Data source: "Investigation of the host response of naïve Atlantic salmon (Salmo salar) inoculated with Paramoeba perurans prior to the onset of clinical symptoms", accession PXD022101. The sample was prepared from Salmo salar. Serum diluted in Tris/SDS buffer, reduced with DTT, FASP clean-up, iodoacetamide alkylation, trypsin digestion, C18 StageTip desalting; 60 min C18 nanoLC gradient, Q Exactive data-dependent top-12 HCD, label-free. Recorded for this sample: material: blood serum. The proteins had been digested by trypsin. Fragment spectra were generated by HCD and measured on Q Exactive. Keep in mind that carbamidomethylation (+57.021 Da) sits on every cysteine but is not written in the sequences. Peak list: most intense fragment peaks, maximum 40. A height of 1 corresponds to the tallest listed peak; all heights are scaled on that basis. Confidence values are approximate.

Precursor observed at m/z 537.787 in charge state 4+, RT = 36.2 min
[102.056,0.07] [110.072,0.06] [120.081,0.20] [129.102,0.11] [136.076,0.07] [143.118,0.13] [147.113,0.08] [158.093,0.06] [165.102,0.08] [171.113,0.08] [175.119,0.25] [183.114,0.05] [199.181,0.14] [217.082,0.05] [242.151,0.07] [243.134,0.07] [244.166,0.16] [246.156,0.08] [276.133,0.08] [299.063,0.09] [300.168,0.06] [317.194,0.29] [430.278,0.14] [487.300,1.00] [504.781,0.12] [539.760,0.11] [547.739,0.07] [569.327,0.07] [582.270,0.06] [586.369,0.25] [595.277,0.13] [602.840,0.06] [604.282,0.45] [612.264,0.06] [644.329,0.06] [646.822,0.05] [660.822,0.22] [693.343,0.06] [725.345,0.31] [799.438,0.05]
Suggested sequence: LLGAHM(+15.99)SHNTELEIVGLAAR, probability 0.98
Molecular formula: C92H154N28O29S
Share of listed intensity explained: 71%
Backbone bonds with an ion: 10 of 19
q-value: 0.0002
Species: Salmo salar
Measured neutral mass: 2147.119 Da
Order not fixed by the main ion series: L1-T10
What each peak is: 175.12 y1; 246.16 y2; 317.19 y3; 430.28 y4; 487.30 y5; 586.37 y6; 539.76 b10++; 604.28 b11++; 660.82 b12++; 725.35 b13++; 158.09 y1-NH3; 300.17 y3-NH3; 595.28 b11-H2O++; 199.18 a2; 143.12 int. LG-CO; 171.11 int. LG; 242.15 int. LGA; 243.13 int. EL; 102.06 imm E; 110.07 imm H